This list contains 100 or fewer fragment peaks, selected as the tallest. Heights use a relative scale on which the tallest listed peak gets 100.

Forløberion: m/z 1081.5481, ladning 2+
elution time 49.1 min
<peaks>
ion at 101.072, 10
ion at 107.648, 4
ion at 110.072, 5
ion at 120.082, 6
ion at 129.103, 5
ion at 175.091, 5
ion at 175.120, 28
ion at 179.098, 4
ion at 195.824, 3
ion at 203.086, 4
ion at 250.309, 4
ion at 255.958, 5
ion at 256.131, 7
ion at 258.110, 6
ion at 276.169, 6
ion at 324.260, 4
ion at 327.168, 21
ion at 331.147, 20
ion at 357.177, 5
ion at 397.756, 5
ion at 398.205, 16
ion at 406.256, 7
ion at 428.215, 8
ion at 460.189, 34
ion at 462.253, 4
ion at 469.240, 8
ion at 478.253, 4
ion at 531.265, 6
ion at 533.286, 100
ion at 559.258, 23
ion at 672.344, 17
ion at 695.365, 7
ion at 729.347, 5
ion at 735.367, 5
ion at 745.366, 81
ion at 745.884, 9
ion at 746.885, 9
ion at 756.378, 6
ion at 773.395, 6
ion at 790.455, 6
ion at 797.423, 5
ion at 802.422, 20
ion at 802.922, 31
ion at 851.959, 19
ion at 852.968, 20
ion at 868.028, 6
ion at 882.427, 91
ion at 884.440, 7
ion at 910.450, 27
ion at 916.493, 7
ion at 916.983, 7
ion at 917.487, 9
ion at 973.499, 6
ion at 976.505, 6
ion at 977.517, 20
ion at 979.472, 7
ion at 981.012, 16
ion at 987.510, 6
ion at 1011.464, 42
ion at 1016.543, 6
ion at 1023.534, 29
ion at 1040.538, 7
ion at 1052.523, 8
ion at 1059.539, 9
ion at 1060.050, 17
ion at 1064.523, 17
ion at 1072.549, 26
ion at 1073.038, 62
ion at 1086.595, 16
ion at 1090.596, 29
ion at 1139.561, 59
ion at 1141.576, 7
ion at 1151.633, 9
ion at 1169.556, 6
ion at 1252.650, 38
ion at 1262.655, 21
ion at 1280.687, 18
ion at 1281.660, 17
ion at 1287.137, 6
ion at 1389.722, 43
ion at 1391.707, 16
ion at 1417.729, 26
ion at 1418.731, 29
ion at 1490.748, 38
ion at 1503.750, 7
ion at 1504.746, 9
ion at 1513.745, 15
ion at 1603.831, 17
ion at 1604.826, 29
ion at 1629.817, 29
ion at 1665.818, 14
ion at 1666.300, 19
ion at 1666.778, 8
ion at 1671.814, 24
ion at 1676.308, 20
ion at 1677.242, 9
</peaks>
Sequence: MAQEVLTHLKEHPDAWTR [99%]
PTMs: none
Chemical formula: C95H148N28O28S
Precursor error: +3.6 ppm
Explained intensity: 67%
Bond coverage: 15 of 17
Species: Homo sapiens
Observed mass: 2161.082 Da
Annotation:
101.072 → Q immonium
110.072 → H immonium
175.091 → a2+
175.120 → y1+
203.086 → b2+
258.110 → QE internal
276.169 → y2+
331.147 → b3+
357.177 → QEV internal
428.215 → AQEV internal
460.189 → b4+
462.253 → y3+
531.265 → a5+
533.286 → y4+
559.258 → b5+
672.344 → b6+
695.365 → y11++
745.366 → y6+
745.884 → y12++
773.395 → b7+
802.422 → y13++
802.922 → y13++ 13C
851.959 → y14++
882.427 → y7+
910.450 → b8+
916.493 → y15++
1011.464 → y8+
1023.534 → b9+
1072.549 → prec-H2O++
1073.038 → prec-NH3++
1139.561 → y9+
1151.633 → b10+
1252.650 → y10+
1262.655 → b11-H2O+
1280.687 → b11+
1389.722 → y11+
1417.729 → b12+
1418.731 → b12+ 13C
1490.748 → y12+
1603.831 → y13+
1604.826 → y13+ 13C
1629.817 → b14+

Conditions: Species sampled: Homo sapiens. Experimental condition: extract: whole proteome; method: triplex SILAC (light/medium/heavy), basic reversed-phase fractionation, Q Exactive; silac mix: light DMSO, medium lenalidomide 1 uM, heavy lenalidomide 10 uM; fraction: 14. Digestion was done with trypsin. Fragment ions were generated by HCD.